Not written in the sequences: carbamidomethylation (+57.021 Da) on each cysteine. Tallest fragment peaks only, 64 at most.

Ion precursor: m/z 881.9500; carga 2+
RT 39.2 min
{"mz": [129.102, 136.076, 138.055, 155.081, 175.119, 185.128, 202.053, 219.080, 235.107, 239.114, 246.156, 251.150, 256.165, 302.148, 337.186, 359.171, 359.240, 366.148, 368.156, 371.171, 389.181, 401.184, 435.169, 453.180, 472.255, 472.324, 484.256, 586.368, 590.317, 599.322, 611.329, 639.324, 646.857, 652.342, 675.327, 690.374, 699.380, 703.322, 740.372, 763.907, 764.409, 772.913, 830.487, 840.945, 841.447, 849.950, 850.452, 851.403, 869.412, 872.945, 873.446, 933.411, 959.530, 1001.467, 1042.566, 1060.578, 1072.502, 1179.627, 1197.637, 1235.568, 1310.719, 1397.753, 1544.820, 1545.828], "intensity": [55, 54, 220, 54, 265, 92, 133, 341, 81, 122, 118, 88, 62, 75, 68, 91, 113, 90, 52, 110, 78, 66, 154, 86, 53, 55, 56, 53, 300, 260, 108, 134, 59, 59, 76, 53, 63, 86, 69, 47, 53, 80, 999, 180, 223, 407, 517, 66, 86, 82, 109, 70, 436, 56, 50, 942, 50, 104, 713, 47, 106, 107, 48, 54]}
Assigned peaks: 175.119 (y1 +R), 246.156 (y2 +A), 359.240 (y3 +I), 472.324 (y4 +I), 586.368 (y5 +N), 830.487 (y7 +PF), 959.530 (y8 +E), 1060.578 (y9 +T), 1197.637 (y10 +H), 599.322 (y10 2+), 1310.719 (y11 +L), 1397.753 (y12 +S), 699.380 (y12 2+), 1544.820 (y13 +F), 772.913 (y13 2+), 219.080 (b2 +AM[+15.9949]), 366.148 (b3 +F), 453.180 (b4 +S), 703.322 (b6 +LH), 933.411 (b8 +TE), 1042.566 (y9-H2O), 1179.627 (y10-H2O), 590.317 (y10-H2O 2+), 646.857 (y11-H2O 2+), 690.374 (y12-H2O 2+), 763.907 (y13-H2O 2+), 155.081 (b2-CH4SO), 302.148 (b3-CH4SO), 389.181 (b4-CH4SO), 435.169 (b4-H2O), 639.324 (b6-CH4SO), 740.372 (b7-CH4SO), 869.412 (b8-CH4SO), 675.327 (a6), 849.950 (precursor-CH4SO 2+), 872.945 (precursor-H2O 2+), 185.128 (internal-IA), 235.107 (internal-FS), 239.114 (internal-HT), 251.150 (internal-LH), 359.171 (internal-PFN), 368.156 (internal-HTE), 472.255 (internal-PFNI), 764.409 (y13-H2O 2+ isotope), 850.452 (precursor-CH4SO 2+ isotope), 873.446 (precursor-H2O 2+ isotope), 1545.828 (y13 isotope)
Best hit: AM[+15.9949]FSLHTEPFNIIAR (99%)
Mods: oxidation on M2
Error: -1.0 ppm
Intensity explained: 84%
Taxon: Aliivibrio salmonicida
Residues the ladder does not order: A1-M2, P9-F10

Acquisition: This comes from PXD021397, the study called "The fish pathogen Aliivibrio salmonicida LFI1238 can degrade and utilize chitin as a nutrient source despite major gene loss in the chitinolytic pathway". The biological source of the sample is Aliivibrio salmonicida LFI1238. Cultures in minimal medium with 1% beta-chitin harvested at mid-exponential phase; supernatant, pellet and chitin-bound fractions; BugBuster lysis, TCA precipitation, short SDS-gel cleanup, in-gel trypsin digestion, C18 ZipTip; label-free LC-MS/MS on Q Exactive. Experimental condition: strain: LFI1238; medium: minimal medium with 1% beta-chitin as sole carbon source; time: mid-exponential phase. The proteins were cleaved with trypsin. Recorded with HCD fragmentation (instrument: Q Exactive).